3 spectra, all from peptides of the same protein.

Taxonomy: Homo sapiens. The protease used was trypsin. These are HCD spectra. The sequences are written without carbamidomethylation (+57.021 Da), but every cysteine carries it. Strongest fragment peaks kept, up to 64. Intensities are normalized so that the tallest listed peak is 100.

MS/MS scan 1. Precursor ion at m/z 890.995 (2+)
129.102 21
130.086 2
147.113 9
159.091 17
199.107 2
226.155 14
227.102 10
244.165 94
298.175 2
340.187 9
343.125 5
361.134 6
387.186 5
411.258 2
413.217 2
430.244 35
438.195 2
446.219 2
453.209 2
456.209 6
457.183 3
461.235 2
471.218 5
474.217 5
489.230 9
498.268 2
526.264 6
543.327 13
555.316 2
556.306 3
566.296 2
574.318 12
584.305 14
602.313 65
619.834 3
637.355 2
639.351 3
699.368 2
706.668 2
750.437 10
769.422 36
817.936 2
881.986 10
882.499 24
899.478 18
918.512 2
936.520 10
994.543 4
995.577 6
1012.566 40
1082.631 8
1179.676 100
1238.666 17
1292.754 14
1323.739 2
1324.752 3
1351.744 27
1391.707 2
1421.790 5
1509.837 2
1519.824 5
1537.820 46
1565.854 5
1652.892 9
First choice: KSGSELPSILPEIWPK (prob. 99%)
Ions assigned:
  129.10 y(1)-H2O
  130.09 y(1)-NH3
  147.11 y(1)
  159.09 immonium W
  199.11 b(2)-NH3
  226.16 y(2)-H2O
  227.10 internal PE
  244.17 y(2)
  298.18 internal LPS
  340.19 internal ELP
  361.13 internal SGSE
  387.19 internal GSEL
  411.26 internal LPSI
  413.22 y(3)-NH3
  430.24 y(3)
  461.24 a(5)
  471.22 b(5)-H2O
  489.23 b(5)
  498.27 b(10)-NH3++
  526.26 internal PEIW
  543.33 y(4)
  555.32 b(11)++
  574.32 a(6)
  584.31 b(6)-H2O
  602.31 b(6)
  619.83 b(12)++
  637.36 internal PSILPE
  699.37 b(7)
  769.42 y(6)
  817.94 b(15)++
  881.99 precursor-H2O++
  882.50 y(7)
  899.48 b(9)
  1012.57 b(10)
  1082.63 y(9)
  1179.68 y(10)
  1238.67 b(12)
  1292.75 y(11)
  1351.74 b(13)
  1421.79 y(12)
  1509.84 a(14)
  1519.82 b(14)-H2O
  1537.82 b(14)
  1565.85 y(14)
  1652.89 y(15)

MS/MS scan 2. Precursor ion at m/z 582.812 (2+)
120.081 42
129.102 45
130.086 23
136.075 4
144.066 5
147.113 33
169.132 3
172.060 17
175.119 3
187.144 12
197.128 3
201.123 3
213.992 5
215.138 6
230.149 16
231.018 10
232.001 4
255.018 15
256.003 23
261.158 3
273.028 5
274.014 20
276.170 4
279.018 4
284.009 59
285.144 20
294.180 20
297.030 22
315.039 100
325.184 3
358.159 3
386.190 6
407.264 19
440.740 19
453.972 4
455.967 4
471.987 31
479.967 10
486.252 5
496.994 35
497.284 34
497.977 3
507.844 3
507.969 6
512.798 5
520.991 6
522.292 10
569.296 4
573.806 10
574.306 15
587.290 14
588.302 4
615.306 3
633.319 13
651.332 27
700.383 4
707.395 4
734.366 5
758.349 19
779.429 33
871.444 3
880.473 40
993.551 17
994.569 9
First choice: (+42.01)-ELTKEDLFK (prob. 99%)
Ions assigned:
  120.08 immonium F
  129.10 y(1)-H2O
  130.09 y(1)-NH3
  144.07 a(1)
  147.11 y(1)
  172.06 b(1)
  187.14 internal LT-CO
  197.13 internal LT-H2O
  215.14 internal LT
  230.15 internal TK
  261.16 internal LF
  276.17 y(2)-H2O
  285.14 b(2)
  294.18 y(2)
  358.16 internal EDL
  386.19 b(3)
  407.26 y(3)
  440.74 y(7)++
  486.25 internal KEDL
  497.28 y(8)++
  522.29 y(4)
  573.81 precursor-H2O++
  633.32 y(5)-H2O
  651.33 y(5)
  758.35 b(6)
  779.43 y(6)
  871.44 b(7)
  880.47 y(7)
  993.55 y(8)

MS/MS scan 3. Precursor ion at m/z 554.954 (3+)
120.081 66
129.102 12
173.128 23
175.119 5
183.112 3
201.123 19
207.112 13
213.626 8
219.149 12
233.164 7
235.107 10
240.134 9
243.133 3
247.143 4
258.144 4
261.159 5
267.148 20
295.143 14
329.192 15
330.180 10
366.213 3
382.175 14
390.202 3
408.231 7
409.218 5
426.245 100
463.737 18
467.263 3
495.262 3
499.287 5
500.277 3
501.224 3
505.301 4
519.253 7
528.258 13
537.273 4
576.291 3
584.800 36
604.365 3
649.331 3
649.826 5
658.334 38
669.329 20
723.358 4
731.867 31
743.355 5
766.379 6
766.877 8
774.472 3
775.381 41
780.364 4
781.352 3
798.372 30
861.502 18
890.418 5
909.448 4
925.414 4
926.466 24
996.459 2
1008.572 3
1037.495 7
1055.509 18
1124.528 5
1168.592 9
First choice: ISFFLEKENEPPGR (prob. 99%)
Ions assigned:
  120.08 immonium F
  173.13 a(2)
  175.12 y(1)
  183.11 b(2)-H2O
  201.12 b(2)
  207.11 internal SF-CO
  213.63 y(4)++
  233.16 internal FL-CO
  235.11 internal SF
  240.13 internal EK-H2O
  243.13 internal LE
  258.14 internal EK
  261.16 internal FL
  267.15 internal FF-CO
  295.14 internal FF
  329.19 y(3)
  330.18 b(3)-H2O
  382.18 internal SFF
  390.20 internal FLE
  408.23 y(4)-H2O
  409.22 y(4)-NH3
  426.25 y(4)
  463.74 y(8)++
  467.26 a(4)
  495.26 b(4)
  519.25 y(9)-H2O++
  528.26 y(9)++
  537.27 y(5)-H2O
  576.29 y(10)-NH3++
  584.80 y(10)++
  649.33 y(11)-H2O++
  649.83 y(11)-NH3++
  658.33 y(11)++
  669.33 y(6)
  723.36 y(12)-NH3++
  731.87 y(12)++
  766.38 y(13)-H2O++
  766.88 y(13)-NH3++
  775.38 y(13)++
  780.36 y(7)-H2O
  781.35 y(7)-NH3
  798.37 y(7)
  909.45 y(8)-NH3
  926.47 y(8)
  1037.50 y(9)-H2O
  1055.51 y(9)
  1168.59 y(10)

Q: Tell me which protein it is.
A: Sororin (CDCA5, Q96FF9).

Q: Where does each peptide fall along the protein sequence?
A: KSGSELPSILPEIWPK (32-47), ISFFLEKENEPPGR (82-95), ELTKEDLFK (96-104).

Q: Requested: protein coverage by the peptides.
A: The covered part amounts to 39 of 252 residues (15%).